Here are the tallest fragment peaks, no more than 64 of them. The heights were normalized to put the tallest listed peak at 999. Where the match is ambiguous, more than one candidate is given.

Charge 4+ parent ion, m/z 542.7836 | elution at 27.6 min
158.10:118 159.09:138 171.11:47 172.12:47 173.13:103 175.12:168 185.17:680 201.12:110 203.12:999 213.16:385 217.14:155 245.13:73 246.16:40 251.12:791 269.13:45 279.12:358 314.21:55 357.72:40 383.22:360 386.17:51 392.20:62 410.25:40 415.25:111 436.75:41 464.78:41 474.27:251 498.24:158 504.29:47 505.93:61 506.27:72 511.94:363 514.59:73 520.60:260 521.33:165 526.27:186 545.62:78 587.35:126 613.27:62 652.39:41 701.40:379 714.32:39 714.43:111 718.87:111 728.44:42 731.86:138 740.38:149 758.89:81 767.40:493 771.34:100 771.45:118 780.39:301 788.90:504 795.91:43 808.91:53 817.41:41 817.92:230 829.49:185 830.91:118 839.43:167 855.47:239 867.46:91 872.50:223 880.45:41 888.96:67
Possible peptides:
#1 FMIVTPGVRPAGK[Carbamyl]GTDDHAR (prob. 75%)
#2 other (prob. 25%)
Peak identities:
158.10 118 ?
159.09 138 ?
171.11 47 ?
172.12 47 ?
173.13 103 ?
175.12 168 y1
185.17 680 ?
201.12 110 ?
203.12 999 ?
213.16 385 ?
217.14 155 ?
245.13 73 ?
246.16 40 y2
251.12 791 a2
269.13 45 ?
279.12 358 b2
314.21 55 IVT internal
357.72 40 ?
383.22 360 y3
386.17 51 y7^2
392.20 62 b3
410.25 40 PGVR internal
415.25 111 ?
436.75 41 ?
464.78 41 ?
474.27 251 ?
498.24 158 y4
504.29 47 ?
505.93 61 ?
506.27 72 ?
511.94 363 ?
514.59 73 ?
520.60 260 ?
521.33 165 ?
526.27 186 y15^3
545.62 78 ?
587.35 126 ?
613.27 62 y5
652.39 41 ?
701.40 379 ?
714.32 39 y6
714.43 111 ?
718.87 111 ?
728.44 42 ?
731.86 138 y14-NH3^2
740.38 149 y14^2
758.89 81 ?
767.40 493 ?
771.34 100 y7
771.45 118 ?
780.39 301 y15-NH3^2
788.90 504 y15^2
795.91 43 ?
808.91 53 ?
817.41 41 ?
817.92 230 ?
829.49 185 ?
830.91 118 y16-NH3^2
839.43 167 y16^2
855.47 239 ?
867.46 91 ?
872.50 223 ?
880.45 41 y17-NH3^2
888.96 67 y17^2

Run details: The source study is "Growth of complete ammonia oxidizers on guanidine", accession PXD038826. Organism of origin: Candidatus Nitrospira inopinata. The protein sample was treated with trypsin for digestion. Instrument: Q Exactive HF; fragmentation: HCD.